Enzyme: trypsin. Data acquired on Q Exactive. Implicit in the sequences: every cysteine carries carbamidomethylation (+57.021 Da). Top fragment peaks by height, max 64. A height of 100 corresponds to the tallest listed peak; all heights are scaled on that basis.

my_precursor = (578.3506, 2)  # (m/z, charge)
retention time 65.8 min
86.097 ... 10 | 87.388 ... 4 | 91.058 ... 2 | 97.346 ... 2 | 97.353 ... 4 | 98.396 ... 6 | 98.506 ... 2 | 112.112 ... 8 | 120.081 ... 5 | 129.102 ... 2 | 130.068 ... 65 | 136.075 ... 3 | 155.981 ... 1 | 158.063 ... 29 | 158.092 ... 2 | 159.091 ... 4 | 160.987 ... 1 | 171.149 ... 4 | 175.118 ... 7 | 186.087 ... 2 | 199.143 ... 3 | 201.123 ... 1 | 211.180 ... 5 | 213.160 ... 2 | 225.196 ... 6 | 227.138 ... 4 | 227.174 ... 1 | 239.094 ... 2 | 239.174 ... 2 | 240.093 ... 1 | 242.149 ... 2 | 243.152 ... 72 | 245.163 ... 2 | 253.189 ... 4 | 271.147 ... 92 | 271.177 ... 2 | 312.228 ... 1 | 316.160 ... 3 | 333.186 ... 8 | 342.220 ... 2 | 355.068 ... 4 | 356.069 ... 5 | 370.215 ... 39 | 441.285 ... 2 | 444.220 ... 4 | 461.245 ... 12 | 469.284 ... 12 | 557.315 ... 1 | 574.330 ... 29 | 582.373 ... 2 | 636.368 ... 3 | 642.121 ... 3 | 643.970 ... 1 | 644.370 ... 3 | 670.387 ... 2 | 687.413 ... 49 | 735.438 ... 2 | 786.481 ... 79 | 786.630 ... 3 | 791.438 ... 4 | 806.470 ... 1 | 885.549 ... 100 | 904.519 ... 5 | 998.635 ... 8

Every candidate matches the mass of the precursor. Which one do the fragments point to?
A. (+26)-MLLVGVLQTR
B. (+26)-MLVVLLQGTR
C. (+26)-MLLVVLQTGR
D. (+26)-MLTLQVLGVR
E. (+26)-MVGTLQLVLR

The answer is B.

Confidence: fairly high
Peak identities: 86.097 [L/I immonium], 130.068 [a1], 158.063 [b1], 158.092 [y1-NH3], 171.149 [VV-CO internal], 175.118 [y1], 186.087 [QG internal], 199.143 [VV internal], 213.160 [LV internal], 227.174 [LL internal], 242.149 [LQ internal], 243.152 [a2], 271.147 [b2], 312.228 [LVV internal], 316.160 [y3-NH3], 333.186 [y3], 342.220 [a3], 370.215 [b3], 441.285 [a4], 444.220 [y4-NH3], 461.245 [y4], 469.284 [b4], 574.330 [y5], 582.373 [b5], 670.387 [y6-NH3], 687.413 [y6], 786.481 [y7], 885.549 [y8], 998.635 [y9]